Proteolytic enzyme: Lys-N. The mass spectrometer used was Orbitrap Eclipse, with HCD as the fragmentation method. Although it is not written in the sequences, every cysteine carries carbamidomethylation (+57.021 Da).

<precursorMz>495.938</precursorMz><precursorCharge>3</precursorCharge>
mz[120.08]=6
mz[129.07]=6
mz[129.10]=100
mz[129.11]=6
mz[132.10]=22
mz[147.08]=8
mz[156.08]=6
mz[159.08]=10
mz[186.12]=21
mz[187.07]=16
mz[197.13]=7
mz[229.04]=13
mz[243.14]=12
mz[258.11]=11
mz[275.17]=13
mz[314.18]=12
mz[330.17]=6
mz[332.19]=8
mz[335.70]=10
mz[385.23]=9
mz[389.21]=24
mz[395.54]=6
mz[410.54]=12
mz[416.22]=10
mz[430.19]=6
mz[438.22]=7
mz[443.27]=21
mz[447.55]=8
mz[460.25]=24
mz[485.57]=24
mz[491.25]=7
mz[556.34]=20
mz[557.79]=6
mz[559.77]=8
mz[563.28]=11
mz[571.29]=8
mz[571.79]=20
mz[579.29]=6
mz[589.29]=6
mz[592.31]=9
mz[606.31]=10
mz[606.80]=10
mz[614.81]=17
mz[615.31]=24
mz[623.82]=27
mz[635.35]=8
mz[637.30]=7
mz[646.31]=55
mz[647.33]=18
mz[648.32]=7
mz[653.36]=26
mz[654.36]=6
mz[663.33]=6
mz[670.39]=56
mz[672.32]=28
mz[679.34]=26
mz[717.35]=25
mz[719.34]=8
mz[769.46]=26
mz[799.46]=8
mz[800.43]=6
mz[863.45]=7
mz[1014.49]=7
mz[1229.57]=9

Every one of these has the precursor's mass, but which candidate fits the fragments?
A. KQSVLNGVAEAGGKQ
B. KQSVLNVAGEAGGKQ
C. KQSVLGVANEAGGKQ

Candidate B: KQSVLNVAGEAGGKQ.

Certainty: high, 99%
What each peak is: 120.08 -> b2-18^2+, 129.07 -> y1-18, 147.08 -> y1, 258.11 -> internal AGE, 275.17 -> y2, 314.18 -> y3-18, 332.19 -> y3, 335.70 -> b6^2+, 385.23 -> b7^2+, 389.21 -> y4, 443.27 -> b4, 460.25 -> y5, 556.34 -> b5, 571.29 -> y6-18, 589.29 -> y6, 646.31 -> y7, 653.36 -> b6-17, 670.39 -> b6, 717.35 -> y8, 769.46 -> b7